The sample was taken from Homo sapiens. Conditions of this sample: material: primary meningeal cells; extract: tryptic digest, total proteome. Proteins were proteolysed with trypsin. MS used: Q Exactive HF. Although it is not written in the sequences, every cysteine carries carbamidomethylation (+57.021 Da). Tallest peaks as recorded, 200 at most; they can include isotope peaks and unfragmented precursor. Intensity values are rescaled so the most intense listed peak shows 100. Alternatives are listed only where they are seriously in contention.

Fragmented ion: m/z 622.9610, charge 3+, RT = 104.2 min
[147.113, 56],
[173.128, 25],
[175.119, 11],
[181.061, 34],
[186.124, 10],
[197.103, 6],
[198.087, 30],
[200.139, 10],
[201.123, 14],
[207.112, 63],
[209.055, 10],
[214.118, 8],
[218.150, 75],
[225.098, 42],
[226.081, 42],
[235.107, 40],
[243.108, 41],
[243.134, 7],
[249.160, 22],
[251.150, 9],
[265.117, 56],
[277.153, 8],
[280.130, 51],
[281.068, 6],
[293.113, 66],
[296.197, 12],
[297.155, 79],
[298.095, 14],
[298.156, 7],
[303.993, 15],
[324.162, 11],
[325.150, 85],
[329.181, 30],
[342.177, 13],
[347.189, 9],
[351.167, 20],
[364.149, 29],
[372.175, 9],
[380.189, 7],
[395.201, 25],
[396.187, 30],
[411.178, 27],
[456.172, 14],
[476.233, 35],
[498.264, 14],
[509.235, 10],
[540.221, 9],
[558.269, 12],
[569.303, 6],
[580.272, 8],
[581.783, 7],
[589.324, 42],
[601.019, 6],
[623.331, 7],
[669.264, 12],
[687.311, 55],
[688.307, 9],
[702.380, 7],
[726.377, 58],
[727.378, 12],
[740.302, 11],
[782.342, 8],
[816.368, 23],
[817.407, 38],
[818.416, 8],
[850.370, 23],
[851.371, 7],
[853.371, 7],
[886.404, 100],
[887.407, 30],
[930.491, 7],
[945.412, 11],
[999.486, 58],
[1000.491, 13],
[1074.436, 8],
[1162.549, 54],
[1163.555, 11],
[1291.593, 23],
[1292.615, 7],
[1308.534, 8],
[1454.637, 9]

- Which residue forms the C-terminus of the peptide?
  That is lysine (K).

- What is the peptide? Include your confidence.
  QNVAYEYLCHLEEAK - 0.99

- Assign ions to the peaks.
  y1 at 147.11, int. NV-28 at 186.12, y2-18 at 200.14, y2-17 at 201.12, int. AY-28 at 207.11, int. NV at 214.12, y2 at 218.15, b2-18 at 225.10, b2-17 at 226.08, int. AY at 235.11, b2 at 243.11, int. LE at 243.13, int. YL-28 at 249.16, int. HL at 251.15, int. YE-28 at 265.12, int. YL at 277.15, int. YE at 293.11, int. CH at 298.10, b3-18 at 324.16, b3-17 at 325.15, y3-18 at 329.18, b3 at 342.18, y3 at 347.19, int. AYE at 364.15, int. LEE at 372.18, int. HLE at 380.19, b4-18 at 395.20, b4-17 at 396.19, int. LCH at 411.18, int. YEY at 456.17, y4 at 476.23, y12(3+) at 509.24, int. CHLE at 540.22, b5-18 at 558.27, y14(3+) at 580.27, y9(2+) at 581.78, y5 at 589.32, b6-18 at 687.31, y6 at 726.38, y6 M+1 at 727.38, b13-18(2+) at 816.37, b7-18 at 850.37, b7-18 M+1 at 851.37, y7 at 886.40, y7 M+1 at 887.41, y8 at 999.49, y8 M+1 at 1000.49, y9 at 1162.55, y9 M+1 at 1163.56, y10 at 1291.59, y11 at 1454.64